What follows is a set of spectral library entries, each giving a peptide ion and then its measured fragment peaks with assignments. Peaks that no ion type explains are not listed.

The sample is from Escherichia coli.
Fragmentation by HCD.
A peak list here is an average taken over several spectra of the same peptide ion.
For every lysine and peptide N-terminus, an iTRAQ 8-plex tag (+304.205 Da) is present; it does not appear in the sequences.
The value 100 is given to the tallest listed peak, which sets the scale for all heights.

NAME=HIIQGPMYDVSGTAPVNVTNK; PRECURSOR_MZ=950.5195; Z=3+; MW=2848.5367
# m/z (Th)	Height %	ion
104.054	4	immonium M
110.072	7	immonium H
136.077	17	immonium Y
141.104	10	internal-AP-CO
145.101	16	internal-TA-CO
169.099	6	internal-AP
169.135	31	internal-PV-CO
173.093	2	internal-TA
186.125	6	internal-VN-CO
187.109	9	internal-VS
197.130	16	internal-PV
214.120	9	internal-VN
228.099	10	internal-SGT-H2O
246.110	4	internal-SGT
278.182	6	b(2)^2+
279.099	5	internal-YD
283.145	2	internal-QGP
286.123	5	internal-GPM
305.211	22	intact tag
311.173	30	internal-PVN
327.168	3	internal-GTAP
398.753	4	b(4)^2+
410.242	10	internal-PVNV
414.276	15	a(1)
427.265	20	b(5)^2+
442.271	70	b(1)
451.318	33	y(1)
475.791	26	b(6)^2+
507.193	15	internal-PMYD
527.363	9	a(2)
538.327	12	y(7)^2+
541.312	27	b(7)^2+
555.356	51	b(2)
565.362	26	y(2)
622.844	8	b(8)^2+
666.410	54	y(3)
668.441	41	b(3)
680.359	100	b(9)^2+
729.893	13	b(10)^2+
764.396	7	b(11)-H2O^2+
765.487	13	y(4)
773.412	7	b(11)^2+
796.501	46	b(4)
843.437	10	b(13)-H2O^2+
853.521	22	b(5)
879.520	32	y(5)
978.591	6	y(6)
1075.646	70	y(7)
1081.614	14	b(7)
1146.679	10	y(8)
1304.747	6	y(10)
1359.710	19	b(9)
1391.777	7	y(11)
1458.775	6	b(10)
$$$$
Confidence: 99%

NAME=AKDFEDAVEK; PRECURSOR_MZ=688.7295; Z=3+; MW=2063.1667
# m/z (Th)	Height %	ion
102.056	6	immonium E
305.211	37	intact tag
348.253	6	a(1)
376.248	46	b(1)
404.777	16	b(2)^2+
451.318	53	y(1)
462.292	100	b(3)^2+
535.828	14	b(4)^2+
562.353	12	y(2)-H2O
580.361	42	y(2)
600.348	20	b(5)^2+
657.862	94	b(6)^2+
679.435	15	y(3)
682.728	7	precursor-H2O^3+
693.380	47	b(7)^2+
742.913	16	b(8)^2+
750.467	30	y(4)
807.436	13	b(9)^2+
844.967	5	y(9)^2+
865.495	13	y(5)
994.542	5	y(6)
1141.608	13	y(7)
1256.646	5	y(8)
1314.719	8	b(6)
1385.747	6	b(7)
$$$$
Confidence: 99%

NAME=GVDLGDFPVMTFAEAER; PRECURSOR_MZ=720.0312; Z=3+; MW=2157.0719
# m/z (Th)	Height %	ion
102.056	4	immonium E
104.054	12	immonium M
158.093	6	y(1)-NH3
169.135	55	internal-PV-CO
171.114	2	internal-LG
173.093	3	internal-AE-CO
175.120	36	y(1)
191.119	2	internal-FA-CO
197.130	32	internal-PV
201.088	8	internal-AE
201.124	5	internal-DL-CO
205.101	3	internal-MT-CO
215.086	3	internal-MT-H2O
217.135	3	internal-FP-CO
219.114	3	internal-FA
221.129	7	internal-TF-CO
229.119	4	internal-DL
233.096	4	internal-MT
245.129	4	internal-FP
249.125	4	internal-TF
272.125	4	internal-AEA
286.141	5	internal-DLG
287.137	4	y(2)-NH3
304.163	4	y(2)
305.211	7	intact tag
320.163	2	internal-TFA
328.170	5	internal-PVM
332.164	3	internal-VMT
348.158	3	internal-FAE
358.177	4	y(3)-NH3
362.233	21	b(1)
375.201	16	y(3)
401.170	4	internal-DLGD
429.219	3	internal-PVMT
433.308	7	a(2)
461.302	20	b(2)
504.244	10	y(4)
558.258	2	y(5)-NH3
575.278	21	y(5)
576.334	56	b(3)
689.414	10	b(4)
722.351	24	y(6)
746.437	8	b(5)
805.395	3	y(7)-H2O
823.399	37	y(7)
843.455	2	b(6)-H2O
861.464	100	b(6)
936.429	5	y(8)-H2O
954.440	47	y(8)
980.538	9	a(7)
1008.533	44	b(7)
1035.495	2	y(9)-H2O
1053.509	18	y(9)
1132.555	3	y(10)-H2O
1150.563	32	y(10)
1204.659	4	b(9)
$$$$
Confidence: 99%

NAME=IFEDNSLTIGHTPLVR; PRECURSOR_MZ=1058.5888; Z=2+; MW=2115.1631
# m/z (Th)	Height %	ion
110.073	17	immonium H
158.094	4	y(1)-NH3
175.120	39	y(1)
195.089	5	internal-GH
211.146	6	internal-PL
239.116	4	internal-HT
257.163	4	y(2)-NH3
274.189	4	y(2)
296.137	6	internal-GHT
305.211	36	intact tag
310.215	3	internal-PLV
390.302	20	a(1)
418.297	100	b(1)
467.302	11	y(4)-NH3
484.328	31	y(4)
537.374	6	a(2)
565.366	16	b(2)
585.378	10	y(5)
666.418	3	a(3)
694.415	10	b(3)
695.409	4	b(3) M+1
722.439	8	y(6)
762.441	3	y(7)-NH3
779.460	24	y(7)
809.437	19	b(4)
892.549	9	y(8)
923.478	6	b(5)
982.522	3	a(6)
993.593	10	y(9)
1010.524	6	b(6)
1049.589	3	precursor-H2O^2+
1050.095	11	precursor-NH3^2+
1105.581	3	b(7)-H2O
1106.683	6	y(10)
1123.605	6	b(7)
1193.712	7	y(11)
1206.630	5	b(8)-H2O
1224.647	4	b(8)
1290.723	5	y(12)-NH3
1307.758	29	y(12)
1319.722	4	b(9)-H2O
1394.739	3	b(10)
1395.761	4	b(10) M+1
1405.753	3	y(13)-NH3
1422.784	16	y(13)
1531.806	3	b(11)
1551.820	14	y(14)
1681.889	6	y(15)-NH3
1698.897	42	y(15)
1699.897	48	y(15) M+1
$$$$
Confidence: 99%